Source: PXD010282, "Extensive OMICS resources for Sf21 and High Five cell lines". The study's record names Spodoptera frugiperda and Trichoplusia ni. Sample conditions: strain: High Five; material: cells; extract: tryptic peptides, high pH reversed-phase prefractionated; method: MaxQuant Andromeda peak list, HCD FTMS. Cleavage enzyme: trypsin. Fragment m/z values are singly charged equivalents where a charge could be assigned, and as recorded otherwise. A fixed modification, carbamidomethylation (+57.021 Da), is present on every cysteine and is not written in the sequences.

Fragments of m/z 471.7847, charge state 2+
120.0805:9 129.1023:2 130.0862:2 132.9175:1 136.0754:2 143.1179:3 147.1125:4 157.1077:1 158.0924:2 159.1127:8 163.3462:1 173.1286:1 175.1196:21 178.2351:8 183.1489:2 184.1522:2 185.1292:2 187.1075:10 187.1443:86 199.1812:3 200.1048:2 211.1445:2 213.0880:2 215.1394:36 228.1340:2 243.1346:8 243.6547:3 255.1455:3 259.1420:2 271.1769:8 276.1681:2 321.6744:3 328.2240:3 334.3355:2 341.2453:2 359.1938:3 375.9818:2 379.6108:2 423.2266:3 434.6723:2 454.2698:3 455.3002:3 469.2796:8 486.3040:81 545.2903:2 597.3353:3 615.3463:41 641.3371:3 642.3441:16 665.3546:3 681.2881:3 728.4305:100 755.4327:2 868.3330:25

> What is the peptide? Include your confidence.
TLLEPLTR (fairly confident, 95%)

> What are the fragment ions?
{"y1-H2O": 157.1077, "y1-NH3": 158.0924, "y1": 175.1196, "PL-CO internal": 183.1489, "a2": 187.1443, "PL internal": 211.1445, "b2": 215.1394, "LE internal": 243.1346, "y4++": 243.6547, "y2-NH3": 259.1420, "y2": 276.1681, "b3": 328.2240, "y4-NH3": 469.2796, "y4": 486.3040, "y5-H2O": 597.3353, "y5": 615.3463, "y6": 728.4305}

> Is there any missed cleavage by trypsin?
No site was missed.

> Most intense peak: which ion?
You are looking at y6 at m/z 728.4305, which corresponds to the last 6 residues (LEPLTR), charge 1+.